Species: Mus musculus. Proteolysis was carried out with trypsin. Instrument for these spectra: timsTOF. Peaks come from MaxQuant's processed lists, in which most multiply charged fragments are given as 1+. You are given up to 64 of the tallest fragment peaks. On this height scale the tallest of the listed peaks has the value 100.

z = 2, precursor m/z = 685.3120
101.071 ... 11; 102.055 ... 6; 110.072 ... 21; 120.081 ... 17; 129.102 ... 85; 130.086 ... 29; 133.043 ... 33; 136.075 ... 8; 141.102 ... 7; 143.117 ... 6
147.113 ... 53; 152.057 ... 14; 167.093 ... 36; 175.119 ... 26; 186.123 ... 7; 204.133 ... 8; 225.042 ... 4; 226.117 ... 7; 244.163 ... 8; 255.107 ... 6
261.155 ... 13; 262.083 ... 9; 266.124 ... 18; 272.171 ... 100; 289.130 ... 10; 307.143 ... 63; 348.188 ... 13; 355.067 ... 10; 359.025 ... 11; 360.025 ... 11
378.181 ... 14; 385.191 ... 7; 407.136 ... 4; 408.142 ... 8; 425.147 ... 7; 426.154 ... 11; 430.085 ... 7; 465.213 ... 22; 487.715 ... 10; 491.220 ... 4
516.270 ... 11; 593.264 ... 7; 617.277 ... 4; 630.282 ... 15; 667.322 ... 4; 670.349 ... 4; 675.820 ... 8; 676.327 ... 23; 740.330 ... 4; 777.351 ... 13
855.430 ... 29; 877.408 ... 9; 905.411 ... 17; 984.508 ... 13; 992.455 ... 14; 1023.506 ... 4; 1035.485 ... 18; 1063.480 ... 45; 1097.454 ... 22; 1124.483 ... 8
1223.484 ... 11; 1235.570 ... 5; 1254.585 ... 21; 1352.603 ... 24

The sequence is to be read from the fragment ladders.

Precursor record: m/z 685.3120 | charge 2+ | neutral mass 1368.609 Da.

Series: y; read from: C-terminus; start: water plus a proton (19.018):
y1 147.113: +128.095 = K
y2 307.143: +160.030 = C(+57.02)
y3 378.181: +71.038 = A
y4 465.213: +87.032 = S
y5 593.264: +128.051 = Q
y6 740.330: +147.066 = F
y 1254.585: +514.255 = a gap, left open
From the end of the y ladder to the whole peptide (MH+): 115.03 = D

b ions read from the N-terminal end; the starting point is a proton (1.007):
b 630.282: +629.275 = a gap, left open
b 777.351: +147.069 = F
b 905.411: +128.060 = Q
b 992.455: +87.044 = S
b 1063.480: +71.025 = A
Going from the last b ion to the whole peptide (MH+ minus water): 288.13 = a gap that could be C(+57.02) + K

So far the sequence reads D{514.255}FQSAC[Carbamidomethyl]K, with masses in place of the unread parts.

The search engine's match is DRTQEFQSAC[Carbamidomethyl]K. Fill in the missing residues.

514.255: RTQE, 514.250 by calculation
Peptide mass: 1368.609 Da (calculated).

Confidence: confident
Peak assignments: 101.071 = immonium Q; 102.055 = immonium E; 120.081 = immonium F; 129.102 = y1-H2O; 130.086 = y1-NH3; 133.043 = immonium C(cam); 147.113 = y1; 255.107 = b2-NH3; 289.130 = y2-H2O; 307.143 = y2; 378.181 = y3; 465.213 = y4; 487.715 = b8-H2O++; 593.264 = y5; 630.282 = b5; 740.330 = y6; 777.351 = b6; 905.411 = b7; 992.455 = b8; 1035.485 = a9; 1063.480 = b9; 1254.585 = y10